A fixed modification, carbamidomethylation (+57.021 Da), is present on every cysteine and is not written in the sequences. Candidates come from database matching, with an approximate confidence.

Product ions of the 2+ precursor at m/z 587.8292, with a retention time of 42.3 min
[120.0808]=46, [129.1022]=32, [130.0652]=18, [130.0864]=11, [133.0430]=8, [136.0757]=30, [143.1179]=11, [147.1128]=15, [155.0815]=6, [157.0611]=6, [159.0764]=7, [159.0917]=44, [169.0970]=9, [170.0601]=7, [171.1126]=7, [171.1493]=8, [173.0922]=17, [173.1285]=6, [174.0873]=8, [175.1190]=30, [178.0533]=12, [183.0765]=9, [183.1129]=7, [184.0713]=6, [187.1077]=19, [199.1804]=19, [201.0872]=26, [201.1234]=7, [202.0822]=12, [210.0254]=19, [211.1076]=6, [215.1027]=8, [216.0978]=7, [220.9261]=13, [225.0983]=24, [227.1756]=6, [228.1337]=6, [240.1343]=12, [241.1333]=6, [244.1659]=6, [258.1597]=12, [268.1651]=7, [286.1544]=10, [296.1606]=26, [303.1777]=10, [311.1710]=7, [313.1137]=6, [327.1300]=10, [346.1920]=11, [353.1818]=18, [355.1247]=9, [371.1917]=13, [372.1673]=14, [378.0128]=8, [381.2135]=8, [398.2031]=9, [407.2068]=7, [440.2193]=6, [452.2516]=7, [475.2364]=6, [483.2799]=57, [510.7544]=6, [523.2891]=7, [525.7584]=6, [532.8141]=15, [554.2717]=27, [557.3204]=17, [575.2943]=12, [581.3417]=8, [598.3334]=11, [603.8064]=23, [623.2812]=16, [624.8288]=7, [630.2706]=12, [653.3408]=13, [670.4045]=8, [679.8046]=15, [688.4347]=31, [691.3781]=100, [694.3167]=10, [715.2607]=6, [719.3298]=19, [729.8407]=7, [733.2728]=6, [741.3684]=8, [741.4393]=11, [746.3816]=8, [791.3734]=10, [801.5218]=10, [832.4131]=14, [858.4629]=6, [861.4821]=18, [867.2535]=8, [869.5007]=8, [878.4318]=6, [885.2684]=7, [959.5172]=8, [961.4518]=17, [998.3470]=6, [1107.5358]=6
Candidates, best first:
  EALGIPAAASFK (0.99)
Monoisotopic mass: 1173.6394 Da
Error: +3.8 ppm
Share of listed intensity explained: 29%
Bond coverage: 8 of 11
Species: Homo sapiens
Residues whose order the peaks leave open: E1-A2, P6-A7, S10-F11
Peak identities: 147.1128 y1 | 381.2135 y3 | 452.2516 y4 | 523.2891 y5 | 691.3781 y7 | 346.1920 y7(2+) | 861.4821 y9 | 201.0872 b2 | 371.1917 b4 | 129.1022 y1-H2O | 130.0864 y1-NH3 | 183.0765 b2-H2O | 296.1606 b3-H2O | 353.1818 b4-H2O | 173.0922 a2 | 240.1343 PAA internal | 268.1651 GIP internal | 311.1710 PAAA internal | 398.2031 PAAAS internal | 120.0808 Imm-F
Further peaks fit a co-eluting peptide: SGYQALPWVR, charge 2, m/z 588.81; its peaks: 175.1190 y1 | 557.3204 y4 | 670.4045 y5 | 741.4393 y6 | 869.5007 y7

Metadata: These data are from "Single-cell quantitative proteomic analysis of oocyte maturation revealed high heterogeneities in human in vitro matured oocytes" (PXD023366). Sample from Homo sapiens. Single oocytes lysed in RapiGest, reduced with DTT, alkylated with iodoacetamide, digested with trypsin, desalted on StageTips; label-free LC-MS/MS on a Q Exactive HF. The sample: material: oocyte (single cell); time: germinal vesicle stage; treatment: none (immature). Digested with trypsin. The spectra come from Q Exactive HF, and fragmentation was by HCD.